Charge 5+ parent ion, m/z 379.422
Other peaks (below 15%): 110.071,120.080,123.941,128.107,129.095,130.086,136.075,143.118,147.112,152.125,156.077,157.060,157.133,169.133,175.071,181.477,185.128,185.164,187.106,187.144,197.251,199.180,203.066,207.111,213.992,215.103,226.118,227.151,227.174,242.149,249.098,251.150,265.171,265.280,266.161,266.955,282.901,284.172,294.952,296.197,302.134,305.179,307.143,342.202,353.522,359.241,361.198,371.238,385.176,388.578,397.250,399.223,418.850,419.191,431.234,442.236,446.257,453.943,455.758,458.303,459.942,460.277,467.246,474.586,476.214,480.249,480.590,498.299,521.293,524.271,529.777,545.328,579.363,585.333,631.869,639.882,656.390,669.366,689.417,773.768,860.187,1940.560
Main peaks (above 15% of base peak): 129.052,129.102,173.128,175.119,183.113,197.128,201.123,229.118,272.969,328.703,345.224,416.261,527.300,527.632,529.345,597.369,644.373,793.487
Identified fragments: 110.071 immonium H, 129.102 y1-H2O, 130.086 y1-NH3, 147.112 y1, 173.128 a2, 183.113 b2-H2O, 201.123 b2, 265.171 y7+++, 266.161 y2-H2O, 284.172 y2, 296.197 b3-H2O, 302.134 internal SDV, 371.238 internal NKK, 388.578 y10+++, 397.250 y3, 459.942 y12+++, 460.277 y12+++ 13C, 498.299 y4, 527.300 y14+++, 527.632 y14+++ 13C, 579.363 y5-H2O, 597.369 y5, 639.882 y11++, 689.417 y12++, 793.487 y7
Putative peptide: ISISDVDNKKPVVTIHK, 99%
PTMs: none | Elemental formula: C84H145N23O26 | Explained intensity: 37% | Backbone bonds with an ion: 11 of 16 | Source protein: FRAS1-related extracellular matrix protein 2 (FREM2, Q5SZK8) | Protein positions: 1524-1540 | Organism: Homo sapiens | Observed mass: 1892.074 Da | Residues whose order the peaks leave open: I1-S2, S4-D5, N8-K10, P11-V12

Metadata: Species: Homo sapiens. Proteolytic enzyme: trypsin. Method used for fragmentation: HCD.